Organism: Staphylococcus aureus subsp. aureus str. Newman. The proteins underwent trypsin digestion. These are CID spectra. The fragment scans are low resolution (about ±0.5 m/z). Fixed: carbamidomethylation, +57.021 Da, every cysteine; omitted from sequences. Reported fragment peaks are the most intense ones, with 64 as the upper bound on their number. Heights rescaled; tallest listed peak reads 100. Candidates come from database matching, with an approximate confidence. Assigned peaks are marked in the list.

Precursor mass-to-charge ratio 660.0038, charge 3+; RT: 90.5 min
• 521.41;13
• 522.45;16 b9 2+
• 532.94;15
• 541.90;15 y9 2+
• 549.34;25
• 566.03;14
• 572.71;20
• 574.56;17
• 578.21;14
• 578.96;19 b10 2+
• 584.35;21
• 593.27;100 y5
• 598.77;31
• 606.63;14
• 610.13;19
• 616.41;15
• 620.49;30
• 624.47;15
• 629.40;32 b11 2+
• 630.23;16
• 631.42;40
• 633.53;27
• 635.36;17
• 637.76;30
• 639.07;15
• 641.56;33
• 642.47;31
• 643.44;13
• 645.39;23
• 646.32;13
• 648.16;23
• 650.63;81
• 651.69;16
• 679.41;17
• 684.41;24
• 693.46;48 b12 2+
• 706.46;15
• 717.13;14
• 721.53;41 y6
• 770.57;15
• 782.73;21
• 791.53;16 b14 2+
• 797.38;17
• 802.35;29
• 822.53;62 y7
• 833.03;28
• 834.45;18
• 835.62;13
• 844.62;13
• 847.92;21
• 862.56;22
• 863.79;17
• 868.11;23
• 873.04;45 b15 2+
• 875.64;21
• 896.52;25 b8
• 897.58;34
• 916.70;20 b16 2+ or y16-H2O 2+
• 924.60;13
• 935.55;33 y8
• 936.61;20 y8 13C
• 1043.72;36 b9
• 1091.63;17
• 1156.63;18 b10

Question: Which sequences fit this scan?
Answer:
  KIESGMSYFITQPVYSK 0.99

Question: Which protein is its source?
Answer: 5-methyltetrahydrofolate-homocysteine methyltransferase (metH, A0A0H3KAS5), residues 485 to 501.